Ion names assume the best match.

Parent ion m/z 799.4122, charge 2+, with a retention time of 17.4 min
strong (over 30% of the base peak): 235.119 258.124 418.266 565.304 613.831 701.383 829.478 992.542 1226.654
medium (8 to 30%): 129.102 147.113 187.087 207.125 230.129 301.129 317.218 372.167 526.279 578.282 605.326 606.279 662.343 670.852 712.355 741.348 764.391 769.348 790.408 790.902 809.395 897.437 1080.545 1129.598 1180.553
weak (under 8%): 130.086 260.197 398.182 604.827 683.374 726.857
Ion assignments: 147.113 [y1 +K], 260.197 [y2 +L], 317.218 [y3 +G], 418.266 [y4 +T], 701.383 [y7 +PAD], 829.478 [y8 +K], 992.542 [y9 +Y], 1129.598 [y10 +H], 565.304 [y10²⁺], 1226.654 [y11 +P], 613.831 [y11²⁺], 670.852 [y12²⁺ +N], 258.124 [b2 +AW], 372.167 [b3 +N], 606.279 [b5 +PH], 769.348 [b6 +Y], 897.437 [b7 +K], 1180.553 [b10 +PAD], 129.102 [y1-H2O], 130.086 [y1-NH3], 683.374 [y7-H2O], 604.827 [y11-H2O²⁺], 662.343 [y12-NH3²⁺], 230.129 [a2], 578.282 [a5], 741.348 [a6], 790.408 [precursor-H2O²⁺], 790.902 [precursor-NH3²⁺], 207.125 [int(PH-CO)], 235.119 [int(PH)], 301.129 [int(WN)], 398.182 [int(WNP)], 526.279 [int(PHYK)], 605.326 [y11-H2O²⁺+i]
Candidate: AWNPHYKPADTGLK
Estimated probability: 0.99
Alternatives: nothing close
PTMs: none
Molecular formula: C74H108N20O20
Calculated monoisotopic mass: 1596.8049 Da
Mass error: +3.1 ppm
Intensity explained: 94%
Bonds covered: 10 of 13
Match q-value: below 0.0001
From protein: 4-hydroxyphenylpyruvate dioxygenase (Celly_1077, F0REV1)
Position in protein: 169-182
Protein's organism: Cellulophaga lytica
Observed mass: 1596.810 Da
Order not shown by the fragments: A1-W2, P8-D10

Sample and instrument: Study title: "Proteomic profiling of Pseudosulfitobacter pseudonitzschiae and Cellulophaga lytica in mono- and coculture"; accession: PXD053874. Species in the dataset: Cellulophaga lytica and Pseudosulfitobacter pseudonitzschiae. The sample: material: cells from agar colonies; medium: RMAR agar (1.2% agar). Protein digestion was performed with trypsin. Acquisition details: instrument Orbitrap Exploris 480, fragmentation HCD.